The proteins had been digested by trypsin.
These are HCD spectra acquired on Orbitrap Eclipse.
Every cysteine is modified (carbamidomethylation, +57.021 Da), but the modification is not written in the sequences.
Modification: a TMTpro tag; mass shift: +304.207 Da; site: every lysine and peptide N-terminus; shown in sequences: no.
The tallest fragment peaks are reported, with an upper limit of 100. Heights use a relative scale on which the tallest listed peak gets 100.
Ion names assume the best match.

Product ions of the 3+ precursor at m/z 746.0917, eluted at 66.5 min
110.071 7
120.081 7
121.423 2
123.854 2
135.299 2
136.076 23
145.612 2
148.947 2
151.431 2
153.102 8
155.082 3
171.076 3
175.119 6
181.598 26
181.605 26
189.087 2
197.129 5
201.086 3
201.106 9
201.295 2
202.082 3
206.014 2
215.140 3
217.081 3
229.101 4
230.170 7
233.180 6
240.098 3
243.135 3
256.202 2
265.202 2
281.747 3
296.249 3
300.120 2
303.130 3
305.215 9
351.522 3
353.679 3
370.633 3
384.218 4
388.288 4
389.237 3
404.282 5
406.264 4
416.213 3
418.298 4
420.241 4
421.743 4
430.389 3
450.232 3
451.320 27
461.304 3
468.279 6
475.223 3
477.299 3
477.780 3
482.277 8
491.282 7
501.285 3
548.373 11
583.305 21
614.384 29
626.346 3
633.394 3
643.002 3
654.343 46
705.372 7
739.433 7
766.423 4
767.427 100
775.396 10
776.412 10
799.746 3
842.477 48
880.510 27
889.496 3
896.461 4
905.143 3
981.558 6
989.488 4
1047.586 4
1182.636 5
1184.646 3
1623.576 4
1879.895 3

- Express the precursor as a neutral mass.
  Take the m/z, subtract 1.00728, multiply what remains by 3, and you get 2235.253 Da.

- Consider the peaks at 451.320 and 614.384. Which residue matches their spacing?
  The two peaks differ by 163.064; this matches tyrosine (Y), residue mass 163.063.

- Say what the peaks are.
  136.076 (Y immonium), 171.076 (int(TS-H2O)), 189.087 (int(TS)), 197.129 (int(VP)), 201.106 (int(PM-CO)), 202.082 (int(SN)), 215.140 (int(IT)), 229.101 (int(PM)), 303.130 (int(TSN)), 305.215 (tag ion), 416.213 (int(ITSN)), 421.743 (y4++), 451.320 (y1), 468.279 (b1), 583.305 (b2), 614.384 (y2), 626.346 (a3), 654.343 (b3), 739.433 (a4), 767.427 (b4), 842.477 (y4), 880.510 (b5), 981.558 (b6), 1182.636 (b8)

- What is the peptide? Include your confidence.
  YDALITSNLVPMYK
Confidence: 99%

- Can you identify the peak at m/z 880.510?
  The m/z 880.510 peak is b5, meaning the first 5 residues (YDALI), charge 1+.

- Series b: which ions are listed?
  b1, b2, b3, b4, b5, b6 and b8.

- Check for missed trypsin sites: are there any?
  No site was missed.